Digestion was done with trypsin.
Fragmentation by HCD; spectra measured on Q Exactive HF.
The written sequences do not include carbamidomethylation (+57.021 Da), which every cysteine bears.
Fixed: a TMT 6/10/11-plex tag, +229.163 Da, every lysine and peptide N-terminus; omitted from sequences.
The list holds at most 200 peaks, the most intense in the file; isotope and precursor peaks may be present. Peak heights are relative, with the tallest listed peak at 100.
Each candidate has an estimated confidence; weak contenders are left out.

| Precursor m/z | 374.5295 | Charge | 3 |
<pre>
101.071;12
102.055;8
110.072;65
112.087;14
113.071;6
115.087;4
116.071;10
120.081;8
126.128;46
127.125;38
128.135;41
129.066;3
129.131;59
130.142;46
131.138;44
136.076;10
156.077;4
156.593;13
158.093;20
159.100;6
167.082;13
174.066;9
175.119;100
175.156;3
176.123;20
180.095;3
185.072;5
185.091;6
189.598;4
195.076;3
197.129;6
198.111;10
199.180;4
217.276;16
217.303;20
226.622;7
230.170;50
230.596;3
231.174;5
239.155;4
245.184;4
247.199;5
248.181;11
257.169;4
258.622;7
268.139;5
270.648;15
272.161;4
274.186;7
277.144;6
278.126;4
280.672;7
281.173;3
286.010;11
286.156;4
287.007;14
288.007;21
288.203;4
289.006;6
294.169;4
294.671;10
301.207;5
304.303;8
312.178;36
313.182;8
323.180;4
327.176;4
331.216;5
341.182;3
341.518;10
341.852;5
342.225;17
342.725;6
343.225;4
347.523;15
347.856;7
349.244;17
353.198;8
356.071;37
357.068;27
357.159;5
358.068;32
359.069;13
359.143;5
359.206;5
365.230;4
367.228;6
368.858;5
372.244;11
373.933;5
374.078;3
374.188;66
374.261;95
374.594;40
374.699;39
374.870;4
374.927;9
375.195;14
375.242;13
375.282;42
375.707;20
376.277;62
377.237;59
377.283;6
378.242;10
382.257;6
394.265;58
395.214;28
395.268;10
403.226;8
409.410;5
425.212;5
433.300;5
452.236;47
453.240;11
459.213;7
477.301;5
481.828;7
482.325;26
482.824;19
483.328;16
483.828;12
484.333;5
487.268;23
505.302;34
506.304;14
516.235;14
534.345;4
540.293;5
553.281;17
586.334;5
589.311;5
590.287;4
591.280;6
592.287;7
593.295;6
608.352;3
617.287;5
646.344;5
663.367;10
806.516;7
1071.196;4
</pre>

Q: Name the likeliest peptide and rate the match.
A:
1. FQTGM[Oxidation]HR (prob. 0.99)

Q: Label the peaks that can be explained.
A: 175.12: y1; 312.18: y2; 156.59: y2^2; 459.21: y3; 516.24: y4; 258.62: y4^2; 617.29: y5; 377.24: b1; 505.30: b2; 663.37: b4; 158.09: y1-NH3; 294.17: y2-H2O; 395.21: y3-CH4SO; 452.24: y4-CH4SO; 226.62: y4-CH4SO^2; 553.28: y5-CH4SO; 646.34: b4-NH3; 349.24: a1; 477.30: a2; 353.20: prec-CH4SO^3; 368.86: prec-NH3^3; 101.07: imm Q; 110.07: imm H; 112.09: imm R-NH3; 120.08: imm F; 230.17: whole tag; 126.13: reporter; 127.13: reporter; 128.14: reporter; 129.13: reporter; 130.14: reporter; 131.14: reporter; 176.12: y1 isotope; 231.17: whole tag isotope; 313.18: y2 isotope; 378.24: b1 isotope; 453.24: y4-CH4SO isotope; 506.30: b2 isotope

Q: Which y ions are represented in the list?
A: y1, y2, y3, y4 and y5.

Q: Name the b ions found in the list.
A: b1, b2 and b4.

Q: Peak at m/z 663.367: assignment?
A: That's b4 at m/z 663.367, in other words the first 4 residues (FQTG), charge 1+.

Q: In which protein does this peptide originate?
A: Anaphase-promoting complex subunit 1 (Anapc1, A6HQ36), residues 1336 to 1342.